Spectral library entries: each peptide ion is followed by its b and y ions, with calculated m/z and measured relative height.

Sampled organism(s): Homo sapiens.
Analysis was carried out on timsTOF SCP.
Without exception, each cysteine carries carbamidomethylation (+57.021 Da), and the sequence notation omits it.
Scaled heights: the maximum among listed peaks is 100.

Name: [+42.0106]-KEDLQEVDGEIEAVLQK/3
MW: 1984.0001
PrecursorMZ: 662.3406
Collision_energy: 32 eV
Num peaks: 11
344.205 27 y(6)^2
493.779 100 y(9)^2
500.235 59 b(8)^2
593.267 63 b(10)^2
649.809 63 b(11)^2
656.325 83 b(5)
687.404 51 y(6)
785.368 63 b(6)
800.488 53 y(7)
843.433 56 y(15)^2
986.552 44 y(9)

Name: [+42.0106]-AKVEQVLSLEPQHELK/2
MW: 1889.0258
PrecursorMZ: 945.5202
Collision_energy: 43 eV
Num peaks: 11
341.218 33 b(3)
526.298 67 y(4)
598.320 17 b(5)
697.388 37 b(6)
751.410 52 y(6)
810.472 56 b(7)
897.504 8 b(8)
993.536 80 y(8)
1010.588 45 b(9)
1080.568 100 y(9)
1193.652 47 y(10)

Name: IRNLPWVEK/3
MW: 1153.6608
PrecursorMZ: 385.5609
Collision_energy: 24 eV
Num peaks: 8
270.192 36 b(2)
276.155 61 y(2)
375.224 49 y(3)
384.235 100 b(3)
497.319 44 b(4)
561.303 51 y(4)
658.356 41 y(5)
780.452 32 b(6)

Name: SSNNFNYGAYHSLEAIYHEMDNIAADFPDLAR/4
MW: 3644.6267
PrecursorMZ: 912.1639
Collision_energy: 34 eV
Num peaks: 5
359.698 100 y(6)^2
474.267 76 y(4)
550.226 59 b(5)
571.320 10 y(5)
904.452 90 y(8)

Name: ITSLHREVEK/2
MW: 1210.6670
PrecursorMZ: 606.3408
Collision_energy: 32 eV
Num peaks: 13
276.155 100 y(2)
302.171 56 b(3)
375.224 78 y(3)
504.266 50 y(4)
552.314 91 b(5)
660.367 45 y(5)
797.426 46 y(6)
837.458 40 b(7)
910.510 65 y(7)
936.526 73 b(8)
997.543 41 y(8)
1065.569 38 b(9)
1098.590 18 y(9)

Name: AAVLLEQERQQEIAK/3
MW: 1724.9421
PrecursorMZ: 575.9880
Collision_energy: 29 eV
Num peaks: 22
218.150 12 y(2)
242.150 13 b(3)
331.234 18 y(3)
355.234 10 b(4)
436.751 10 y(7)^2
460.277 10 y(4)
468.318 8 b(5)
501.272 13 y(8)^2
565.302 17 y(9)^2
588.335 2 y(5)
597.361 13 b(6)
629.823 43 y(10)^2
686.365 100 y(11)^2
698.365 6 b(12)^2
716.394 13 y(6)
742.907 100 y(12)^2
792.441 66 y(13)^2
827.960 13 y(14)^2
872.495 9 y(7)
1001.537 5 y(8)
1129.596 6 y(9)
1258.639 1 y(10)

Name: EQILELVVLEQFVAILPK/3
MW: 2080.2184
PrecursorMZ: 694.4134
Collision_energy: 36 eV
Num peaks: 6
371.193 100 b(3)
640.439 36 y(6)
726.403 59 b(6)
825.472 79 b(7)
915.566 41 y(8)
924.540 71 b(8)